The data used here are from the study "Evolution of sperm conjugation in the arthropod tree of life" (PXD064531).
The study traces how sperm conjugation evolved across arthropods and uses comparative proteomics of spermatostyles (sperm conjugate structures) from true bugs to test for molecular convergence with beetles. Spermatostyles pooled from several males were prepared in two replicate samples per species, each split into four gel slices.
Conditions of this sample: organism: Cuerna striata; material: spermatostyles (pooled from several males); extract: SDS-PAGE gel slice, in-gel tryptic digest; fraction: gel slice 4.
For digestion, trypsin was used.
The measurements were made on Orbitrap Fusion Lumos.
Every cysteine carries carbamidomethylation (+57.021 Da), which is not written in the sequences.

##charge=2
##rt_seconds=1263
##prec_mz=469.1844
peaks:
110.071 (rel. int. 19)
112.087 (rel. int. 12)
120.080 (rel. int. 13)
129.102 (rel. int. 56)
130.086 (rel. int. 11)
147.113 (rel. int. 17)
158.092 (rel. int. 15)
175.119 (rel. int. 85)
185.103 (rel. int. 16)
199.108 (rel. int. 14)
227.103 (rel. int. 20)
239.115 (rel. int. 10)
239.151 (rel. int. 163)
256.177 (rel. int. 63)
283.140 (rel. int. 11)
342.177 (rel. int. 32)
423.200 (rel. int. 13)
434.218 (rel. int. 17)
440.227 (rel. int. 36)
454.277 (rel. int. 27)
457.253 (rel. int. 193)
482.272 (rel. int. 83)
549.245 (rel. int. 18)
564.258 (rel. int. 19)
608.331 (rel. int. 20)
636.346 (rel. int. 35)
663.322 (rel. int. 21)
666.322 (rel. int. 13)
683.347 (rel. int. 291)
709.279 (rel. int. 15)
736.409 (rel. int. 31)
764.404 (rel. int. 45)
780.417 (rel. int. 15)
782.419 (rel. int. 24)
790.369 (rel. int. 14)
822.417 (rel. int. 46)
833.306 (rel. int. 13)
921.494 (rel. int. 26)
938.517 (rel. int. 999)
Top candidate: NNCDCVR, probable, 90%
Mods: only the fixed ones; Formula: C33H56N14O14S2; Calculated mass: 936.3542 Da; Precursor error: +0.1 ppm; Share of listed intensity explained: 6%; Bond coverage: 4 of 6
Ion assignments:
175.12	y1
549.25	y4
434.22	y3
158.09	y1-NH3
709.28	y5
112.09	immonium R-NH3
Likely interfering peptide: VRPEPGQR/2 at m/z 469.76, with b2 256.18, y4 457.25, b4 482.27, b6 636.35, y6 683.35, b7 764.40